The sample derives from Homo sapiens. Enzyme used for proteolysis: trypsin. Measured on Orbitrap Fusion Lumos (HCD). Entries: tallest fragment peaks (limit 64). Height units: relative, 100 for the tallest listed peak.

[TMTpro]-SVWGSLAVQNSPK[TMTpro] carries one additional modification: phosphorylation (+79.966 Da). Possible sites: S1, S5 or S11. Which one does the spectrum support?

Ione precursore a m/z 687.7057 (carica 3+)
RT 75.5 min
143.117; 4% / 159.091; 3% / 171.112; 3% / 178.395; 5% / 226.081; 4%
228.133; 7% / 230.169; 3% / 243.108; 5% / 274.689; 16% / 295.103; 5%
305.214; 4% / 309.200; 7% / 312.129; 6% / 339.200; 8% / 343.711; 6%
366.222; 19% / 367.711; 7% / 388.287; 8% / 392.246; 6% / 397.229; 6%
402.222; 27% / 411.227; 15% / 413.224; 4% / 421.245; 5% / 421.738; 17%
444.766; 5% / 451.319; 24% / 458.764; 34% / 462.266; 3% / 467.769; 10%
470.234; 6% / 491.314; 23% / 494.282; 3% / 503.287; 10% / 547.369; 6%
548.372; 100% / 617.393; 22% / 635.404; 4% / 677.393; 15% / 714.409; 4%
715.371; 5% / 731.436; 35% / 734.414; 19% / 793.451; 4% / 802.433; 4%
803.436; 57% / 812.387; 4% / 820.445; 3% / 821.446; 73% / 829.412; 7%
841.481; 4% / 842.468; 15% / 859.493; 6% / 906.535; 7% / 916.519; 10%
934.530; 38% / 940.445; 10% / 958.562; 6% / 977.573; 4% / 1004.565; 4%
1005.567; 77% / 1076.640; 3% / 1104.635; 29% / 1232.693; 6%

S11 fits b5+ at 821.446, b6+ at 934.530 and b7+ at 1005.567; the alternative, S5, fails to. Compatible with b5+ at 821.446, b6+ at 934.530 and b7+ at 1005.567: S11. Not compatible: S1. S11 bears the modification, and the peptide is [TMTpro]-SVWGSLAVQNS[Phospho]PK[TMTpro].

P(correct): 99%
Peaks accounted for:
143.12: int AV-CO
159.09: immonium W
171.11: int AV
228.13: int VQ
243.11: int QN
274.69: y2++
305.21: intact tag
309.20: y3-H3PO4++
366.22: y4-H3PO4++
392.25: b1+
451.32: y1+
470.23: y5-H2O++
491.31: b2+
548.37: y2+
617.39: y3-H3PO4+
677.39: b3+
715.37: y3+
731.44: y4-H3PO4+
734.41: b4+
793.45: a5+
803.44: b5-H2O+
812.39: y4-NH3+
821.45: b5+
829.41: y4+
859.49: y5-H3PO4+
906.54: a6+
916.52: b6-H2O+
934.53: b6+
940.45: y5-NH3+
958.56: y6-H3PO4+
977.57: a7+
1005.57: b7+
1076.64: a8+
1104.64: b8+
1232.69: b9+